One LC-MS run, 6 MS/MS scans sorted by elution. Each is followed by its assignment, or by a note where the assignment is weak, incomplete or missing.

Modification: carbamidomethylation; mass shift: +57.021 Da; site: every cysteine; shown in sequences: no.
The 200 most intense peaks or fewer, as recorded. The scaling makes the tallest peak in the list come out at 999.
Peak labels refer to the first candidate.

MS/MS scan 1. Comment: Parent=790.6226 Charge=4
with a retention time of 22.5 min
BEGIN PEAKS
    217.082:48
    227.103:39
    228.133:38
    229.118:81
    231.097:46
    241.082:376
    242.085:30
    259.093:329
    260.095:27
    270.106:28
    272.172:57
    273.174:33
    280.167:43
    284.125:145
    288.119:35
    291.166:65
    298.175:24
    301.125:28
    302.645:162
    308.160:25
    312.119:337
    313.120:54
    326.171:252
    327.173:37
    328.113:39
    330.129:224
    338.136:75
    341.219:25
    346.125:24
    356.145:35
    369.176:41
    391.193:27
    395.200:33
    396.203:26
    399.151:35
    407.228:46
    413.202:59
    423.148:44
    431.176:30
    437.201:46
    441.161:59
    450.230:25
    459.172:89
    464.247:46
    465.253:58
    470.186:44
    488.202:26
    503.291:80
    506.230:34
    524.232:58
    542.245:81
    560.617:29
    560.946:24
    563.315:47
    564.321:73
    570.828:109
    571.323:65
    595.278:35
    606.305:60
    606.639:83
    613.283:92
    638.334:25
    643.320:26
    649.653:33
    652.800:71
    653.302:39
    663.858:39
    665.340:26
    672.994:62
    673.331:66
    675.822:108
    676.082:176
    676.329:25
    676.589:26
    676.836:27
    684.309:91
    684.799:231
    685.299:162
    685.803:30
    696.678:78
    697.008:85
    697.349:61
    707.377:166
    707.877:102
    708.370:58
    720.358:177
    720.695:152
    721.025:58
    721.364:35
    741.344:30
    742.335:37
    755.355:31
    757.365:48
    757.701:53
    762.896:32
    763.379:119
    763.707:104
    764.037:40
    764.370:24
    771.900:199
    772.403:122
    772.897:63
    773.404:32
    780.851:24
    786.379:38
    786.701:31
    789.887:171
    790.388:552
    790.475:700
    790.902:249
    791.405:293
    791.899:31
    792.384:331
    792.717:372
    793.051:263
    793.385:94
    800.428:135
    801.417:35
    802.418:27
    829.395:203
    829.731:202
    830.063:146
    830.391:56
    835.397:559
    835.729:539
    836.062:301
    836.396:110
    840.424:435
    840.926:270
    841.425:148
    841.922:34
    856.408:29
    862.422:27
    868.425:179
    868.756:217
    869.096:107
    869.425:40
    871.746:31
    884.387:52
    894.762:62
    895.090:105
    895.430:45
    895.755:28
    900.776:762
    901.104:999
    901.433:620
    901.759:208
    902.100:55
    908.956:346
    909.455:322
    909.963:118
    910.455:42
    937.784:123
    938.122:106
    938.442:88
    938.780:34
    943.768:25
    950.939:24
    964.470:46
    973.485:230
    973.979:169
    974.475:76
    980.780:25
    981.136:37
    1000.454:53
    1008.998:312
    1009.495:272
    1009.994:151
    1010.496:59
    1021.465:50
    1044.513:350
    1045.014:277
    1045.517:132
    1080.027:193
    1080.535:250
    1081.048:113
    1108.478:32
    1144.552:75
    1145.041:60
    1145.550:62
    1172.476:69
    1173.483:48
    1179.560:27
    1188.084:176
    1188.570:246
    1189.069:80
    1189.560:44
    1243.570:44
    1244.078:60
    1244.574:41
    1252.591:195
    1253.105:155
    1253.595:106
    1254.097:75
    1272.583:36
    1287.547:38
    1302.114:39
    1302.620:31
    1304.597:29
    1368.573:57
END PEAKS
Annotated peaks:
- y4, 503.291
- y7 +PAE, 800.428
- y10^2+ +AIR, 570.828
- y12^2+ +GE, 663.858
- y13^2+ +S, 707.377
- y14^2+ +E, 771.900
- y15^2+ +H, 840.424
- y15^3+, 560.617
- y16^2+ +H, 908.956
- y16^3+, 606.305
- y17^2+ +E, 973.485
- y18^2+ +A, 1008.998
- y18^3+, 672.994
- y19^2+ +A, 1044.513
- y19^3+, 696.678
- y20^2+ +A, 1080.027
- y20^3+, 720.358
- y21^2+ +E, 1144.552
- y21^3+, 763.379
- y22^2+ +S, 1188.084
- y22^3+, 792.384
- y23^2+ +E, 1252.591
- y23^3+, 835.397
- y24^2+ +V, 1302.114
- y24^3+, 868.425
- y25^3+ +P, 900.776
- b3 +EAE, 330.129
- b4 +E, 459.172
- y5-NH3^2+, 308.160
- y14-H2O^2+, 762.896
- y17-H2O^2+, 964.470
- y22-NH3^2+, 1179.560
- y23-H2O^2+, 1243.570
- b3-H2O, 312.119
- b4-H2O, 441.161
- a4, 431.176
- internal ES, 217.082
- internal EP, 227.103
- internal VE, 229.118
- internal EE-CO, 231.097
- internal EE-H2O, 241.082
- internal EE, 259.093
- internal SEA-H2O, 270.106
- internal SEA, 288.119
- internal EPV, 326.171
- internal ESE-H2O, 328.113
- internal EEP-H2O, 338.136
- internal ESE, 346.125
- internal EEP, 356.145
- internal PVES, 413.202
- internal PVESE, 542.245
- internal PVESEA, 613.283
- internal EE-H2O isotope, 242.085
- internal EE isotope, 260.095
- b3-H2O isotope, 313.120
- internal EPV isotope, 327.173
- y16^3+ isotope, 606.639
- y18^3+ isotope, 673.331
- y19^3+ isotope, 697.008
- y19^3+ 2nd isotope, 697.349
- y13^2+ isotope, 707.877
- y20^3+ isotope, 720.695
- y20^3+ 2nd isotope, 721.025
- y20^3+ 3rd isotope, 721.364
- y21^3+ isotope, 763.707
- y21^3+ 2nd isotope, 764.037
- y21^3+ 3rd isotope, 764.370
- y14^2+ isotope, 772.403
- y14^2+ 2nd isotope, 772.897
- y14^2+ 3rd isotope, 773.404
- y22^3+ isotope, 792.717
- y22^3+ 2nd isotope, 793.051
- y22^3+ 3rd isotope, 793.385
- y23^3+ isotope, 835.729
- y23^3+ 2nd isotope, 836.062
- y23^3+ 3rd isotope, 836.396
- y15^2+ isotope, 840.926
- y15^2+ 2nd isotope, 841.425
- y15^2+ 3rd isotope, 841.922
- y24^3+ isotope, 868.756
- y24^3+ 2nd isotope, 869.096
- y24^3+ 3rd isotope, 869.425
- y25^3+ isotope, 901.104
- y25^3+ 2nd isotope, 901.433
- y16^2+ isotope, 909.455
- y16^2+ 2nd isotope, 909.963
- y17^2+ isotope, 973.979
- y17^2+ 2nd isotope, 974.475
- y18^2+ isotope, 1009.495
- y18^2+ 2nd isotope, 1009.994
- y18^2+ 3rd isotope, 1010.496
- y19^2+ isotope, 1045.014
- y19^2+ 2nd isotope, 1045.517
- y20^2+ isotope, 1080.535
- y23-H2O^2+ isotope, 1244.078
- y23-H2O^2+ 2nd isotope, 1244.574
- y24^2+ isotope, 1302.620
Leading candidate: EAEEPVESEAAAEHHESGEAIRPAEVTQR via the M+1 peak (confidence 0.98)
Mods: none
Molecular formula: C130H204N40O52
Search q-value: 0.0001

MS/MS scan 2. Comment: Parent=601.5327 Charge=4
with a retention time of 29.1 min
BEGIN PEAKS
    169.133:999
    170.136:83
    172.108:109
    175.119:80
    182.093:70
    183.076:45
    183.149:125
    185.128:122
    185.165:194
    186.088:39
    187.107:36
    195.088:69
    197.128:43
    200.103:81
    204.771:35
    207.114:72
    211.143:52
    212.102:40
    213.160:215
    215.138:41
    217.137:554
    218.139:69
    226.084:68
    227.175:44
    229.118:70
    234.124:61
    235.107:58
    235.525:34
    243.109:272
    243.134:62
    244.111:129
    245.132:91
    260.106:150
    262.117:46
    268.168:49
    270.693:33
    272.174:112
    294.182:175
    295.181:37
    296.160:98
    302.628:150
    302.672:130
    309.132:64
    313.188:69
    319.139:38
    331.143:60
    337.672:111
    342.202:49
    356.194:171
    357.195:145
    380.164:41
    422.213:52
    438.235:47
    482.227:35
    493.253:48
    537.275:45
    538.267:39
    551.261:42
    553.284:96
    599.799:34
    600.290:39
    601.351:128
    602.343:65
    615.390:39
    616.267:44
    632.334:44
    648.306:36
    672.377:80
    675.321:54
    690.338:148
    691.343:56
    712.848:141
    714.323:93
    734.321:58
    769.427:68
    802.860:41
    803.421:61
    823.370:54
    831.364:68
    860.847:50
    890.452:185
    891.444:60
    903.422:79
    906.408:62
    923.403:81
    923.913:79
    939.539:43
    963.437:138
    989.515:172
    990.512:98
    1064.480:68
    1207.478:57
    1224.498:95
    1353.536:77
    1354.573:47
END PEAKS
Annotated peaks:
- y2 +FK, 294.182
- y3^2+ +V, 197.128
- y4 +C, 553.284
- y5 +H, 690.338
- y7 +TD, 906.408
- y8 +G, 963.437
- y8^2+, 482.227
- y9 +T, 1064.480
- y10 +C, 1224.498
- y11 +E, 1353.536
- y16^2+, 923.403
- b2 +LM, 245.132
- y10-NH3, 1207.478
- a2, 217.137
- internal ANG, 243.109
- internal NGH, 309.132
- internal QAL, 313.188
- internal MQA, 331.143
- internal LANG, 356.194
- internal ANGH, 380.164
- internal NGHL, 422.213
- a2 isotope, 218.139
- y5 isotope, 691.343
Leading candidate: LMQALANGHLECTGTDHCVFK via the M+1 peak (confidence 0.98)
Mods: only the fixed ones
Molecular formula: C101H160N30O32S3
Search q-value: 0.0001

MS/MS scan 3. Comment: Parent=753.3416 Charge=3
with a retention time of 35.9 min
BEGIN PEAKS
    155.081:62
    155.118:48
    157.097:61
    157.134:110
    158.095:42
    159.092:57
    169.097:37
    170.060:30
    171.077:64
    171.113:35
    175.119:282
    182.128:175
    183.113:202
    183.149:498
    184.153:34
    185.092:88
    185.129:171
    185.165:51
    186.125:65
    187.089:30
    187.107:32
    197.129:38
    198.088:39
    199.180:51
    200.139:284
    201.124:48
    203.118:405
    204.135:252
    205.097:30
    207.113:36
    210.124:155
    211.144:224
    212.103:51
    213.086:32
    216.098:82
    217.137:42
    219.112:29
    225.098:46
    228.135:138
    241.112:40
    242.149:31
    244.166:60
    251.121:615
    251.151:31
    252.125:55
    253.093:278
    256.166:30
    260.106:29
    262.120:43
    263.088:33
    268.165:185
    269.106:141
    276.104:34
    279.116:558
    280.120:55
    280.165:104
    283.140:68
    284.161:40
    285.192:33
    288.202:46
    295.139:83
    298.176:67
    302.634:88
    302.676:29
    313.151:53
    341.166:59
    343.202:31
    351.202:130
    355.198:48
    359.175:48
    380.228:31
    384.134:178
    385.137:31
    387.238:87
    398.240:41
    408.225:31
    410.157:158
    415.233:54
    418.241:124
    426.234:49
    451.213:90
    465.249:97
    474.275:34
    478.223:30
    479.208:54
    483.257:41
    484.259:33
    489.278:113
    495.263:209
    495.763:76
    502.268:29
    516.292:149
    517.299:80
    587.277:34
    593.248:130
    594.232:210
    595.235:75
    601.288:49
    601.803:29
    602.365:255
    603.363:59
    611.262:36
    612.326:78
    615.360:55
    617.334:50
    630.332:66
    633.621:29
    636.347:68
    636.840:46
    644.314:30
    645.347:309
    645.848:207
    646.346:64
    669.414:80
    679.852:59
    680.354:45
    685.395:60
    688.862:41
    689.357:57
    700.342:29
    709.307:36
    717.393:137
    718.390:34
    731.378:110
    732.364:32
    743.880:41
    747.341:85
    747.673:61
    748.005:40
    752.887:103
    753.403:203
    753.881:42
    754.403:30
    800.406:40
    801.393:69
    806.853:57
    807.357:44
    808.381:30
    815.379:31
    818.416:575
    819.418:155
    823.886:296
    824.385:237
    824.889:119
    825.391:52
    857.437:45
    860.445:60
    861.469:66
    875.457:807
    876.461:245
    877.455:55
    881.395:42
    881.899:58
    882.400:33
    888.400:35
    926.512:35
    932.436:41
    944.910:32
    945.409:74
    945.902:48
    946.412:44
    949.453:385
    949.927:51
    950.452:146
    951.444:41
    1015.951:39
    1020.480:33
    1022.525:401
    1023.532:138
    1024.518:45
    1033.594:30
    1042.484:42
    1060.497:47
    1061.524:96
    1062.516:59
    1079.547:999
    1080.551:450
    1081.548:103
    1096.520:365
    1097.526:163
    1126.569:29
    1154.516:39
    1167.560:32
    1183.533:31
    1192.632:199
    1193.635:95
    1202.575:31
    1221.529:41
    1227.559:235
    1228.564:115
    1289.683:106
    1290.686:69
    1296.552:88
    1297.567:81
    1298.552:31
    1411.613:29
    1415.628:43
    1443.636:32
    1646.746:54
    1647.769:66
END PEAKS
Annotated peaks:
- y2 +GK, 204.135
- y3 +F, 351.202
- y4 +N, 465.249
- y9, 1060.497
- y14, 1646.746
- y14^2+, 823.886
- y15^2+ +D, 881.395
- y16^2+ +H, 949.927
- y16^3+, 633.621
- b2 +QV, 228.135
- b3 +M, 359.175
- b5 +HD, 611.262
- y2-H2O, 186.125
- y2-NH3, 187.107
- y14-NH3^2+, 815.379
- b2-H2O, 210.124
- b3-H2O, 341.166
- b4-H2O, 478.223
- b4-NH3, 479.208
- b5-H2O, 593.248
- b5-NH3, 594.232
- b14-NH3^2+, 806.853
- b16-H2O^2+, 944.910
- b16-NH3^2+, 945.409
- a2, 200.139
- p-NH3^3+, 747.341
- b5-NH3 isotope, 595.235
- p-NH3^3+ isotope, 747.673
- p-NH3^3+ 2nd isotope, 748.005
- b14-NH3^2+ isotope, 807.357
- y14^2+ isotope, 824.385
- y14^2+ 2nd isotope, 824.889
- y14^2+ 3rd isotope, 825.391
- y15^2+ isotope, 881.899
- y15^2+ 2nd isotope, 882.400
Leading candidate: QVMHDPMAMRPFMGYNFGK via the M+1 peak (confidence 0.90)
Mods: none
Molecular formula: C100H149N27O25S4
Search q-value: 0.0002

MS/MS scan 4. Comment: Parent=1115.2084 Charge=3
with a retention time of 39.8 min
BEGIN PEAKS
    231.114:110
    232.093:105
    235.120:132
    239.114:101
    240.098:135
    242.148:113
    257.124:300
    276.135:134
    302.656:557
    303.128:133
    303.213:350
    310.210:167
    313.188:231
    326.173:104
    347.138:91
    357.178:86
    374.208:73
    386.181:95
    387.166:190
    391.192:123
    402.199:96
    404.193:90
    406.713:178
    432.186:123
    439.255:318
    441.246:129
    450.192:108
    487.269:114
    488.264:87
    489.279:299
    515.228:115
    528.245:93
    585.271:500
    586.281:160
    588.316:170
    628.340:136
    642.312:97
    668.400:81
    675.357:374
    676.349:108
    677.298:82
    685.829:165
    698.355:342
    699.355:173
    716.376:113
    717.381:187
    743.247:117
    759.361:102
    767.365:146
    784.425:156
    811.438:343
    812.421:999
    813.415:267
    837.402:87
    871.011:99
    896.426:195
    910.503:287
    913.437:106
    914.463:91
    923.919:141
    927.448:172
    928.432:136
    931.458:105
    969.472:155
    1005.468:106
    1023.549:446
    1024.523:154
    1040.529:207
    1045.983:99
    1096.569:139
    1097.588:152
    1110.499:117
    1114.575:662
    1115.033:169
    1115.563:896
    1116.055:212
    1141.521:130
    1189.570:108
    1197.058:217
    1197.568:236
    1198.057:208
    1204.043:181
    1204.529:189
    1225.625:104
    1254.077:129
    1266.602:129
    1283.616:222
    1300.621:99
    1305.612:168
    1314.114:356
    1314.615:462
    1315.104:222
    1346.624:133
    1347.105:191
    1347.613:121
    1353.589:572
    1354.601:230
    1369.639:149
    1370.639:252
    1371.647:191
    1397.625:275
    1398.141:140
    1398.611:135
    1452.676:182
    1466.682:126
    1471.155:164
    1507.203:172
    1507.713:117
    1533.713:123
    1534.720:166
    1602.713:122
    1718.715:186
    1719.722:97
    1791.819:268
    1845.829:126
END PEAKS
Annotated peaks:
- y2 +KR, 303.213
- y4 +GE, 489.279
- y5 +W, 675.357
- y6 +H, 812.421
- y6^2+, 406.713
- y7 +D, 927.448
- y8 +L, 1040.529
- y10 +GW, 1283.616
- y10^2+, 642.312
- y11 +S, 1370.639
- y11^2+, 685.829
- y12 +Y, 1533.713
- y12^2+, 767.365
- y20^2+, 1197.058
- y22^2+ +PH, 1314.114
- b3 +ALQ, 313.188
- b4 +Q, 441.246
- b5 +F, 588.316
- b6 +Q, 716.376
- y10-NH3, 1266.602
- y22-NH3^2+, 1305.612
- y23-NH3^2+, 1369.639
- y25-NH3^2+, 1507.203
- b6-H2O, 698.355
- b16-H2O^2+, 896.426
- internal PLV, 310.210
- internal QQF, 404.193
- b6-H2O isotope, 699.355
- b6 isotope, 717.381
- y20^2+ isotope, 1197.568
- y22^2+ isotope, 1314.615
- y11 isotope, 1371.647
- y25-NH3^2+ isotope, 1507.713
- y12 isotope, 1534.720
Leading candidate: ALQQFQPHGPLVNSEYYSGWLDHWGEKR via the M+1 peak (confidence 0.99)
Mods: none
Molecular formula: C154H216N42O43
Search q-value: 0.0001

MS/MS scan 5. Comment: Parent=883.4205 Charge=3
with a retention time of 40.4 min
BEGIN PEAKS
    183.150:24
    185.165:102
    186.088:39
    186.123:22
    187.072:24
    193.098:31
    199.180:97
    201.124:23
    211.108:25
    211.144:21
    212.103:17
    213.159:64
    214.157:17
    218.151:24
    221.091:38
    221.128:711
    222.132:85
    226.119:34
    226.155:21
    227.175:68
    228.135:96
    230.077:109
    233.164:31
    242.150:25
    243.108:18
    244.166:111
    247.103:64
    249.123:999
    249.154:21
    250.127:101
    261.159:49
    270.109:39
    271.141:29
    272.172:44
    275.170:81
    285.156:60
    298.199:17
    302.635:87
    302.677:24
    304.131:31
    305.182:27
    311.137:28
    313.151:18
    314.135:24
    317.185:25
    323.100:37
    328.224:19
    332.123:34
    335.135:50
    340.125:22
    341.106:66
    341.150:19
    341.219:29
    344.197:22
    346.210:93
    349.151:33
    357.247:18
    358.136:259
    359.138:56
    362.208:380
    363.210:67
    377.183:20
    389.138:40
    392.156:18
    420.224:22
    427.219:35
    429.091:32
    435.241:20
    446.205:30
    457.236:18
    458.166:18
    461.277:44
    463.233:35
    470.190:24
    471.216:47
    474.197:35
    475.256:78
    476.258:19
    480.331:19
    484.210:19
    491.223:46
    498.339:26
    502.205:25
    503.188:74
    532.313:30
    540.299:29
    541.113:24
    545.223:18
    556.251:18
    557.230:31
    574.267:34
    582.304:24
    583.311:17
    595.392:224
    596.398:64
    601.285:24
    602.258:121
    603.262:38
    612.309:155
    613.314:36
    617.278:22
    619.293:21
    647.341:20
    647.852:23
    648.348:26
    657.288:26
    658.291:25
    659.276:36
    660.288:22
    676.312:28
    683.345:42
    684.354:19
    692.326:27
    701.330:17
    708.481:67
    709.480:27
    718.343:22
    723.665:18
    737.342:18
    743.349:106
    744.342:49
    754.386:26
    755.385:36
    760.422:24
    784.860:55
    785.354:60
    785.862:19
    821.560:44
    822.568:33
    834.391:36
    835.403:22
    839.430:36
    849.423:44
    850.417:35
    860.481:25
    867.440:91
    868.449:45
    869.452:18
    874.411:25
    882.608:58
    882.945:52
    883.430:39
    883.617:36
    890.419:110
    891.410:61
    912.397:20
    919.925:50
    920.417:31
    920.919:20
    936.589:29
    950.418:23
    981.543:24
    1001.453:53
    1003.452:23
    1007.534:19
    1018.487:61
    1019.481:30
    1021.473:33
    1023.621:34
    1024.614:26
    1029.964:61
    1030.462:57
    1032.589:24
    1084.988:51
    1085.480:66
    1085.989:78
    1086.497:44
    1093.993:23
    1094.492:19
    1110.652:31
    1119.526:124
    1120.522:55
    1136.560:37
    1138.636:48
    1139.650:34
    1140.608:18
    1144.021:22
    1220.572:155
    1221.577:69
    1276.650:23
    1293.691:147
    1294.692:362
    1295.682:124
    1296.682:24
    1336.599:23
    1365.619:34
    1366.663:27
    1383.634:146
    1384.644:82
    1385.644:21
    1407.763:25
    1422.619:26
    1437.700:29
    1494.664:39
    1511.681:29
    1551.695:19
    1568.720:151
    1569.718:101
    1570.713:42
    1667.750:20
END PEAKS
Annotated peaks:
- y2 +AK, 218.151
- y3 +G, 275.170
- y4 +A, 346.210
- y5 +E, 475.256
- y6 +H, 612.309
- y7 +M, 743.349
- y8 +F, 890.419
- y9 +Q, 1018.487
- y10 +T, 1119.526
- y11 +T, 1220.572
- y12 +Y, 1383.634
- y12^2+, 692.326
- y13 +Q, 1511.681
- y14 +G, 1568.720
- y14^2+, 784.860
- y15^2+ +V, 834.391
- y16^2+ +N, 891.410
- y17^2+ +G, 919.925
- y18^2+ +Y, 1001.453
- y19^2+ +G, 1029.964
- y21^2+ +VQ[+0.9840], 1144.021
- b2 +TF, 249.123
- b3 +I, 362.208
- b4 +V, 461.277
- b6 +Q[+0.9840]G, 647.341
- b8 +YG, 867.440
- y2-NH3, 201.124
- y5-H2O, 457.236
- y12-H2O, 1365.619
- y13-NH3, 1494.664
- y14-NH3, 1551.695
- y19-NH3^2+, 1021.473
- b3-H2O, 344.197
- b8-H2O, 849.423
- a2, 221.128
- a8, 839.430
- internal IV-CO, 185.165
- internal GQ, 186.088
- internal Q[+0.9840]G, 187.072
- internal GY-CO, 193.098
- internal IV, 213.159
- internal GY, 221.091
- internal FI-CO, 233.164
- internal FI, 261.159
- internal GNV, 271.141
- internal VGQ, 285.156
- internal YGN, 335.135
- internal GQY, 349.151
- internal TQF, 377.183
- internal GYGN, 392.156
- a2 isotope, 222.132
- b2 isotope, 250.127
- b3 isotope, 363.210
- y5 isotope, 476.258
- y6 isotope, 613.314
- b8 isotope, 868.449
- b8 2nd isotope, 869.452
- y9 isotope, 1019.481
- y19^2+ isotope, 1030.462
- y10 isotope, 1120.522
- y11 isotope, 1221.577
- y12 isotope, 1384.644
- y12 2nd isotope, 1385.644
- y14 isotope, 1569.718
- y14 2nd isotope, 1570.713
Leading candidate: TFIVQ[+0.9840]GYGNVGQYTTQFMHEAGAK (confidence 0.55); alternatively TFIVQGYGNVGQYTTQFMHEAGAK via the M+1 peak (confidence 0.30)

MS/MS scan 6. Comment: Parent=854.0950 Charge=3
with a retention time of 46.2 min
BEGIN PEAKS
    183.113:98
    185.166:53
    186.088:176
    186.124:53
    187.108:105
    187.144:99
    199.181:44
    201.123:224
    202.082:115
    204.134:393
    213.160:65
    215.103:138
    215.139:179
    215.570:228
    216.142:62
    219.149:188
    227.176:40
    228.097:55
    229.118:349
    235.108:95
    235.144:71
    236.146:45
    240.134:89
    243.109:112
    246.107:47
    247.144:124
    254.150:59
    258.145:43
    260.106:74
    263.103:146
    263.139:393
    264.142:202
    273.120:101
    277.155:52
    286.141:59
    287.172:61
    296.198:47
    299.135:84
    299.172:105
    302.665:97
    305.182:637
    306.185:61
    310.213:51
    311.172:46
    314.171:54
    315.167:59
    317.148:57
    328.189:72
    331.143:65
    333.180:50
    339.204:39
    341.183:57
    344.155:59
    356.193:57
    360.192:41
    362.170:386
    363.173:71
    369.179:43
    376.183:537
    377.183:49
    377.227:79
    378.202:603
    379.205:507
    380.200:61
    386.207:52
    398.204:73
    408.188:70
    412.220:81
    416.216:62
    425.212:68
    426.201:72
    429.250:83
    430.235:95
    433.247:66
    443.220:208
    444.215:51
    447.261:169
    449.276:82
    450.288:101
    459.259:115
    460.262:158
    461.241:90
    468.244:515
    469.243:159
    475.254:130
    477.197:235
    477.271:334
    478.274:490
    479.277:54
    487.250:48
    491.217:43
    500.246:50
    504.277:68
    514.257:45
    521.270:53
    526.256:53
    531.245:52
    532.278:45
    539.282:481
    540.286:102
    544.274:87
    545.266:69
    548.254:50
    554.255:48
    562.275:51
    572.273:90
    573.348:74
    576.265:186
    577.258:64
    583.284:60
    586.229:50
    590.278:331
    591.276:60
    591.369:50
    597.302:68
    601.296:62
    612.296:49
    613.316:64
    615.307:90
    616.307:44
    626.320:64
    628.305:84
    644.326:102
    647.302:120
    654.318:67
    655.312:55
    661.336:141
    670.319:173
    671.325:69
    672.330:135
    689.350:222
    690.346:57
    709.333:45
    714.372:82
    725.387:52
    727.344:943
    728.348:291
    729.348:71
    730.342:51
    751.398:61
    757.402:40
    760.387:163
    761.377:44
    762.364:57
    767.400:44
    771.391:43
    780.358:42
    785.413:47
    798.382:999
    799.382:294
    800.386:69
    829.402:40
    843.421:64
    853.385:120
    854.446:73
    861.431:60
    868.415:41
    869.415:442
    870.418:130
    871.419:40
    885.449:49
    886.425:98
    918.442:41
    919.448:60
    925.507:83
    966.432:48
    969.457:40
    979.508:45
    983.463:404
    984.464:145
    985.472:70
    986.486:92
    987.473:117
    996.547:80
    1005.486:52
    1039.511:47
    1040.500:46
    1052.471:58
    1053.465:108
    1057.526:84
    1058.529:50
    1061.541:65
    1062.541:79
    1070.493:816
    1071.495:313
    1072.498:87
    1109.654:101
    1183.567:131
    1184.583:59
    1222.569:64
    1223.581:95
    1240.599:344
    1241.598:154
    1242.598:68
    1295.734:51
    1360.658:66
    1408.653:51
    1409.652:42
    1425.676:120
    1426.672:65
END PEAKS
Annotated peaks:
- y2 +GK, 204.134
- y3 +T, 305.182
- y4 +Y, 468.244
- y5 +A, 539.282
- y25^2+, 1223.581
- b2 +LD, 229.118
- b3 +F, 376.183
- b4 +V, 475.254
- b5 +D, 590.278
- b6 +V, 689.350
- b7 +A, 760.387
- b8 +T, 861.431
- b10 +GS, 1005.486
- y2-H2O, 186.124
- y2-NH3, 187.108
- y3-H2O, 287.172
- y5-H2O, 521.270
- b5-H2O, 572.273
- b8-H2O, 843.421
- b10-H2O, 987.473
- a2, 201.123
- a4, 447.261
- internal TGS-H2O, 228.097
- internal GSL-H2O, 240.134
- internal GQG, 243.109
- internal TGS, 246.107
- internal GSL, 258.145
- internal SNA, 273.120
- internal DVA, 286.141
- internal LGQ, 299.172
- internal VDV, 314.171
- internal LSN, 315.167
- internal SNAA, 344.155
- internal LGQG, 356.193
- internal DFV, 362.170
- internal FVDV, 461.241
- internal DFVD, 477.197
- y3 isotope, 306.185
- internal DFV isotope, 363.173
- b3 isotope, 377.183
- y4 isotope, 469.243
- y5 isotope, 540.286
- b5 isotope, 591.276
Leading candidate: LDFVDVATGSLGQGLSNAAGM[+15.9949]AYTGK via the M+1 peak (confidence 0.85)
Mods: oxidation on M21
Molecular formula: C110H175N29O39S
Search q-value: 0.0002

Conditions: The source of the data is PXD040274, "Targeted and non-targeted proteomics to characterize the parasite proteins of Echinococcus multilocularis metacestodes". Derived from Echinococcus multilocularis. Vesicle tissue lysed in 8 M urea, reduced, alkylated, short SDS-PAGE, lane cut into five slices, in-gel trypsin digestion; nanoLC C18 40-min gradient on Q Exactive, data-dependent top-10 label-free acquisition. Sample conditions: material: metacestode vesicle tissue; method: nanoLC C18, Q Exactive, data-dependent label-free. The peptides result from digestion with trypsin. These are HCD spectra.